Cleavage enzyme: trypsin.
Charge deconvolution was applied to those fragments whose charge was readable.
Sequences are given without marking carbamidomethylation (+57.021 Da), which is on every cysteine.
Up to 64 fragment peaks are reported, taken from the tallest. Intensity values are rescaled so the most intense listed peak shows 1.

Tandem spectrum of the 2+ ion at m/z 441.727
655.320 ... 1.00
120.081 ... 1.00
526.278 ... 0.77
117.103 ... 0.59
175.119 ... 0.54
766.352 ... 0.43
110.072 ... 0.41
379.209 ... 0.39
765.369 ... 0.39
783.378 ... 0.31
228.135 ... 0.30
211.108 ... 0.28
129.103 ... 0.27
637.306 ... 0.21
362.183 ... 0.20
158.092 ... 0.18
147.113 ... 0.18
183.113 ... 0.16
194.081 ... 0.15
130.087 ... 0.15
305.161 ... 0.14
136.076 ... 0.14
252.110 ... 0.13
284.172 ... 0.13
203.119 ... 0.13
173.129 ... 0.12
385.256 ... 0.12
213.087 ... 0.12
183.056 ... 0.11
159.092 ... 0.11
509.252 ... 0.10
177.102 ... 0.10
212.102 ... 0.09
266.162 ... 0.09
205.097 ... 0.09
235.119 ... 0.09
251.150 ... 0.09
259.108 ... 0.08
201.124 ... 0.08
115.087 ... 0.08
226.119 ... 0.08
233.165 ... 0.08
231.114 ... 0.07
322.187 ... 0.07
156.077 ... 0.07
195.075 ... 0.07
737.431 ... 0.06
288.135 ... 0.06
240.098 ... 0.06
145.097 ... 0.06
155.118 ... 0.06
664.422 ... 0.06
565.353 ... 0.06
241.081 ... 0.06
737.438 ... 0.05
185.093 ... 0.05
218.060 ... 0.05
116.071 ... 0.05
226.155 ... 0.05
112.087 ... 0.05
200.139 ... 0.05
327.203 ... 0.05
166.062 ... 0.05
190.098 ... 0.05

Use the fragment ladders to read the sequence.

Precursor m/z = 441.727, charge = 2+, neutral mass = 881.439 Da.

Series: y; read from: C-terminus; start: water plus a proton (19.018):
y1 175.119: +156.101 = R
y2 322.187: +147.068 = F
y3 379.209: +57.022 = G
y4 526.278: +147.069 = F
y5 655.320: +129.042 = E
y6 783.378: +128.058 = Q
Difference between MH+ and the last y ion: 99.07 = V

Assigned peptide VQEFGFR, theoretical mass 881.440 Da.

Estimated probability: 0.99
Fragment assignments: y1 = 175.119, y2 = 322.187, y3 = 379.209, y4 = 526.278, y5 = 655.320, y6 = 783.378, b2 = 228.135, y1-NH3 = 158.092, y2-NH3 = 305.161, y3-NH3 = 362.183, y4-NH3 = 509.252, y5-H2O = 637.306, y6-H2O = 765.369, y6-NH3 = 766.352, b2-NH3 = 211.108, a2 = 200.139, internal FG-CO = 177.102, internal FG = 205.097, R-NH3 immonium = 112.087, F immonium = 120.081